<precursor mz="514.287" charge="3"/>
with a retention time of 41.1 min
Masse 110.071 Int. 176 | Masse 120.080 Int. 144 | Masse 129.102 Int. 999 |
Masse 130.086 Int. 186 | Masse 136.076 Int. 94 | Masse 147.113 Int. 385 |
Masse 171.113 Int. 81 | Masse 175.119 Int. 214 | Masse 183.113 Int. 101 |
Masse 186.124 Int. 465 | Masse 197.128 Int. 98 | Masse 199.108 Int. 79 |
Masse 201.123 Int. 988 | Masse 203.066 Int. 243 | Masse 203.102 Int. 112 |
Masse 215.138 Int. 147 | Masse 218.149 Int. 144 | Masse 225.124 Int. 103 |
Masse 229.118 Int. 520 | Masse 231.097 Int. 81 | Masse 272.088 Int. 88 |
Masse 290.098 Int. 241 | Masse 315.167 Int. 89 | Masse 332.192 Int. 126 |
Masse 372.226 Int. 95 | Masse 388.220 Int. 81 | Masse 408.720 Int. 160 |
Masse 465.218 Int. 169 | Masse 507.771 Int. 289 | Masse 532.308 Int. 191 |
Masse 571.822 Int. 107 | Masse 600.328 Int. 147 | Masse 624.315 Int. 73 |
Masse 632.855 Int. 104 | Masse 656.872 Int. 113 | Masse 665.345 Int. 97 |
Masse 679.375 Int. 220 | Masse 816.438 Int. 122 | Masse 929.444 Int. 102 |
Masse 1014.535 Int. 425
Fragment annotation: {"147.113": "y1", "218.149": "y2", "332.192": "y3", "532.308": "y5", "679.375": "y6", "816.438": "y7", "408.720": "y7^2+", "1014.535": "y9", "507.771": "y9^2+", "571.822": "y10^2+", "600.328": "y11^2+", "656.872": "y12^2+", "229.118": "b2", "129.102": "y1-H2O", "130.086": "y1-NH3", "315.167": "y3-NH3", "201.123": "a2", "171.113": "internal LG", "186.124": "internal GK", "199.108": "internal PT", "110.071": "immonium H", "120.080": "immonium F"}
Peptide call: VELGKPTHFTVNAK - 99%
Molecular formula: C70H113N19O20
Calculated mass: 1539.8409 Da
Matched intensity: 73%
Protein: Filamin-A (FLNA, P21333)
Species: Homo sapiens
Stretches of unproven order: V1-E2, P6-T7, T10-V11

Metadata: The material is from Homo sapiens. Sample conditions: clinical group: histologically normal; time: adult; material: urinary bladder; extract: SDS-PAGE gel protein fractionation; method: gel fractionation, LTQ Orbitrap Elite; fraction: 04. Fragmentation type: HCD.